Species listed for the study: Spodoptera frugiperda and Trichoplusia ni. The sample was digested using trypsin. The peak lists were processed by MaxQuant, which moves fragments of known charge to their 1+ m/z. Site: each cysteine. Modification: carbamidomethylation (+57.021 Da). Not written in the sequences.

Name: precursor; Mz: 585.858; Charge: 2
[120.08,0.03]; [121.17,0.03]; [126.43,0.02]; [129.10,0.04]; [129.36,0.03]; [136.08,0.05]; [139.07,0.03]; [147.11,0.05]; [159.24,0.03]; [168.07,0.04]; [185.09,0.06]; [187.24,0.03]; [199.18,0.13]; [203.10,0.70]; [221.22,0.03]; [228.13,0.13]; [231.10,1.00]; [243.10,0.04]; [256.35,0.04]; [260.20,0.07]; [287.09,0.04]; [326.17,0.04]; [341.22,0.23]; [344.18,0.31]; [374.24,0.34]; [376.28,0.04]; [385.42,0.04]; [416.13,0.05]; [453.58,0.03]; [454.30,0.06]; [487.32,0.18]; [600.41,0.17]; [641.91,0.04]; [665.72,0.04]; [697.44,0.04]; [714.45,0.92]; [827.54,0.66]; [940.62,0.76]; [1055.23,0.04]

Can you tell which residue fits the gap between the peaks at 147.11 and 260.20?
The residue mass of leucine or isoleucine (L/I) is 113.08, which matches the gap of 113.09.

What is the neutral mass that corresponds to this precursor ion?
The m/z less the proton mass (1.00728), all multiplied by 2, is 1169.701 Da.

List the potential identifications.
TELINLINLK - confident

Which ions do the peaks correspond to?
{"y1": 147.11, "y2": 260.20, "y3": 374.24, "y4": 487.32, "y5": 600.41, "y6": 714.45, "y7": 827.54, "y8": 940.62, "b2": 231.10, "b3": 344.18, "y1-H2O": 129.10, "b3-H2O": 326.17, "a2": 203.10, "internal IN": 228.13, "internal LIN": 341.22, "internal LINL": 454.30}

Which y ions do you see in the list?
y1, y2, y3, y4, y5, y6, y7 and y8.